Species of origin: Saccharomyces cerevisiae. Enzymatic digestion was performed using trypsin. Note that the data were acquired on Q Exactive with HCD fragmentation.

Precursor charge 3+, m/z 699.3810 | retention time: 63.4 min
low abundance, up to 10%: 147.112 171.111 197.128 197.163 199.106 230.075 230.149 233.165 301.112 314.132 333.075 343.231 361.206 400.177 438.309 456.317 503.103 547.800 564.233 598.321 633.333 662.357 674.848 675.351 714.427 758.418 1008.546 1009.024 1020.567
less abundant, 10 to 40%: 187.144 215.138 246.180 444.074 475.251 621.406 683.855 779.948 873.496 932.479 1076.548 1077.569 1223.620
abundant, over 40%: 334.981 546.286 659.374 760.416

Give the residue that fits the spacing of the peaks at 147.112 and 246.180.
The distance between the peaks is 99.068, which fits the residue mass of valine (V), 99.068.

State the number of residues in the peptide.
Residues: 19.

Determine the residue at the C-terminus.
K, that is, lysine.

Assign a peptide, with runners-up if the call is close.
1. ITKLPTDYSGFITLANDVK | 99%

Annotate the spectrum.
147.112 → y(1)
246.180 → y(2)
361.206 → y(3)
475.251 → y(4)
546.286 → y(5)
659.374 → y(6)
760.416 → y(7)
873.496 → y(8)
1020.567 → y(9)
215.138 → b(2)
343.231 → b(3)
456.317 → b(4)
1076.548 → b(10)
1223.620 → b(11)
932.479 → y(17)-H2O++
197.128 → b(2)-H2O
438.309 → b(4)-H2O
187.144 → a(2)
171.111 → internal PT-CO
199.106 → internal PT
230.075 → internal ND
230.149 → internal TK
301.112 → internal AND
314.132 → internal PTD
400.177 → internal ANDV

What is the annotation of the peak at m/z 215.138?
What appears at m/z 215.138 is b(2), namely the first 2 residues (IT), charge 1+.

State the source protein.
N-alpha-acetyltransferase 35, NatC auxiliary subunit (MAK10, Q02197), residues 288 to 306.

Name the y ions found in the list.
y1, y2, y3, y4, y5, y6, y7, y8 and y9.

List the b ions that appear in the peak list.
b2, b3, b4, b10 and b11.